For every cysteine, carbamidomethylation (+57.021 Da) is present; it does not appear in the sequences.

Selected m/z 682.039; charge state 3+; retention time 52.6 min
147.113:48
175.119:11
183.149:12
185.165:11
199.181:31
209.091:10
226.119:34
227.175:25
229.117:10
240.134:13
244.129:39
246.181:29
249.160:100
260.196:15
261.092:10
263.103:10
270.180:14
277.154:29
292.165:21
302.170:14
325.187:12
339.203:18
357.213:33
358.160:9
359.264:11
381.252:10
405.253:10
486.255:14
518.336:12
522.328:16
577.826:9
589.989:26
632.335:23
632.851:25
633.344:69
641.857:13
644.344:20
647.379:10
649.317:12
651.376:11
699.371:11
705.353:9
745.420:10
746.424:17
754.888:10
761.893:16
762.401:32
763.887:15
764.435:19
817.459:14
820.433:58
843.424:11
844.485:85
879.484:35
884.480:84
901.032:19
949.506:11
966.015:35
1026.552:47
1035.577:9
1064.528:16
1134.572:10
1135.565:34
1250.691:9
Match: IYKLEDQKFDLEYLVK
Estimated probability: 99%
Lower-ranked matches: none close
Modifications: none; Calculated mass: 2043.0928 Da; Matched intensity: 59%; Bonds covered: 14 of 15; Protein match: Troponin I (PSYICH_LOCUS2233, A0A9P0G8B0); Location: 103-118; Organism: Psylliodes chrysocephalus; Observed mass: 2043.095 Da; Residues the ladder does not order: D10-L11
Annotated peaks:
147.113:48 (y1)
175.119:11 (unknown)
183.149:12 (unknown)
185.165:11 (unknown)
199.181:31 (unknown)
209.091:10 (unknown)
226.119:34 (unknown)
227.175:25 (unknown)
229.117:10 (int. DL)
240.134:13 (unknown)
244.129:39 (unknown)
246.181:29 (y2)
249.160:100 (a2)
260.196:15 (unknown)
261.092:10 (unknown)
263.103:10 (int. FD)
270.180:14 (unknown)
277.154:29 (b2)
292.165:21 (int. YK)
302.170:14 (unknown)
325.187:12 (unknown)
339.203:18 (unknown)
357.213:33 (unknown)
358.160:9 (int. LED)
359.264:11 (y3)
381.252:10 (unknown)
405.253:10 (b3)
486.255:14 (int. KLED)
518.336:12 (b4)
522.328:16 (y4)
577.826:9 (y9(2+))
589.989:26 (y14(3+))
632.335:23 (unknown)
632.851:25 (y10-18(2+))
633.344:69 (y10-17(2+))
641.857:13 (y10(2+))
644.344:20 (y15(3+))
647.379:10 (b5)
649.317:12 (unknown)
651.376:11 (y5)
699.371:11 (y11(2+))
705.353:9 (unknown)
745.420:10 (unknown)
746.424:17 (unknown)
754.888:10 (y12-18(2+))
761.893:16 (b12(2+))
762.401:32 (b6)
763.887:15 (y12(2+))
764.435:19 (unknown)
817.459:14 (unknown)
820.433:58 (y13(2+))
843.424:11 (b13(2+))
844.485:85 (unknown)
879.484:35 (y7)
884.480:84 (y14(2+))
901.032:19 (unknown)
949.506:11 (b15(2+))
966.015:35 (y15(2+))
1026.552:47 (y8)
1035.577:9 (unknown)
1064.528:16 (unknown)
1134.572:10 (unknown)
1135.565:34 (unknown)
1250.691:9 (unknown)

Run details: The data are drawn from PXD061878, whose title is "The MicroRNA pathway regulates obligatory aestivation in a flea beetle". The sample derives from Psylliodes chrysocephalus. Sample conditions: material: whole body, adult females (pool of 4). The peptides come from proteins digested with trypsin. The instrument was Q Exactive, and the fragmentation method was HCD.